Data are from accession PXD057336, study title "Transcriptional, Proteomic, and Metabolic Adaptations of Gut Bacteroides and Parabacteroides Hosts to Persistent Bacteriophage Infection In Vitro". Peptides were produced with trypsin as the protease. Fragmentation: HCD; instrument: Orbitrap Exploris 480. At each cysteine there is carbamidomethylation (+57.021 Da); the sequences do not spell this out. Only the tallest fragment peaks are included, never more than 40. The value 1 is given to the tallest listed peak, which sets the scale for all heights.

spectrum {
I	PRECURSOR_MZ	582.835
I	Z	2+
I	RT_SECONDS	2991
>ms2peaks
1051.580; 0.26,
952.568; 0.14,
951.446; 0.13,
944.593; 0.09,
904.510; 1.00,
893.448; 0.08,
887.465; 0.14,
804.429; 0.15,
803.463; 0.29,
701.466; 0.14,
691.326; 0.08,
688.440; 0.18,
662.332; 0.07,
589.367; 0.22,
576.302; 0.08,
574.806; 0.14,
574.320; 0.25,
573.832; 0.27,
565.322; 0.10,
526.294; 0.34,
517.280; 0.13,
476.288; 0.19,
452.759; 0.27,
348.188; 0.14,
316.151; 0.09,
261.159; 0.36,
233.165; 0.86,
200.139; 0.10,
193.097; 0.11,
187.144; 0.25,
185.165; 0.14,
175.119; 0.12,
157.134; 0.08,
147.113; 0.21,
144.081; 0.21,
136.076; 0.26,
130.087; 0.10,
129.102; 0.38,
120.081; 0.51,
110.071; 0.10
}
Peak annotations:
ion	m/z
y8	904.51
a2	233.17
immonium F	120.08
y1-H2O	129.10
b2	261.16
y9++	526.29
y7	803.46
y8++	452.76
precursor-H2O++	573.83
y9	1051.58
precursor-NH3++	574.32
y5	589.37
y1	147.11
y4	476.29
y6	688.44
y3	348.19
y1-NH3	130.09
internal TDV	316.15
b5	576.30
First choice: IFTDVIKNSK
Reliability: 0.99
Modified residues: none; Chemical formula: C53H89N13O16; Calculated mass: 1163.6550 Da; Order not fixed by the main ion series: N8-S9